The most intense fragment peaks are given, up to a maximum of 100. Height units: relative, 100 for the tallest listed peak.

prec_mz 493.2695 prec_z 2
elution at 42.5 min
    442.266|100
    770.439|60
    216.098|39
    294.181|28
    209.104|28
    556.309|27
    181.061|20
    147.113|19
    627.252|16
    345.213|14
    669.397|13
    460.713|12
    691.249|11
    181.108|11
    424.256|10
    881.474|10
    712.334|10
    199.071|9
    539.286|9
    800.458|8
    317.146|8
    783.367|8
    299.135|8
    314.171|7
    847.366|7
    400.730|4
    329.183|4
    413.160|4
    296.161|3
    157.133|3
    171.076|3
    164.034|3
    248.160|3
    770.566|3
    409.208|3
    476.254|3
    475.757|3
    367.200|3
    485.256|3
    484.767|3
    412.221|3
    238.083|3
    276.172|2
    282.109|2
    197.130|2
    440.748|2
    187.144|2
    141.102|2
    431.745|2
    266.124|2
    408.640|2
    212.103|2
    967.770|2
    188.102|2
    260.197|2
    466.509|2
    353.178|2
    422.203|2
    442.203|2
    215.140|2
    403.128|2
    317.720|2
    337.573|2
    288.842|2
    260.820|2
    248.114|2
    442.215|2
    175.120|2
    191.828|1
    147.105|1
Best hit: SQTINPPTK
Confidence: 99%
Also possible: nothing close
Mods: none; Monoisotopic mass: 984.5240 Da; Precursor mass error: +0.4 ppm; Matched intensity: 59%; Cleavages seen: 7 of 8; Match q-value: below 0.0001; Residues whose order the peaks leave open: S1-Q2
Peak assignments: y1 = 147.113, y2 = 248.160, y3 = 345.213, y4 = 442.266, y5 = 556.309, y6 = 669.397, y7 = 770.439, b2 = 216.098, b3 = 317.146, y4-H2O = 424.256, y5-NH3 = 539.286, y8-NH3 = 881.474, y8-H2O^2+ = 440.748, b2-NH3 = 199.071, b3-H2O = 299.135, b4-H2O = 412.221, a2 = 188.102, internal-TI-CO = 187.144, internal-TI-H2O = 197.130, internal-NP = 212.103, internal-TI = 215.140, internal-PPT = 296.161, internal-TIN = 329.183
Probable second peptide in the scan: HAGM(ox)YDFK [z=2] - b2 = 209.104, b3 = 266.124, y2 = 294.181, y3 = 409.208, b4 = 413.160, b6 = 691.249, y7 = 847.366

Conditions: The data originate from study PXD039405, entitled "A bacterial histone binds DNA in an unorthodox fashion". Recorded for this sample: organism: Bdellovibrio bacteriovorus; material: cells; extract: whole cell extract; method: Q Exactive, HCD, 120 min gradient. Proteolysis: trypsin. The peptide ions were fragmented by HCD.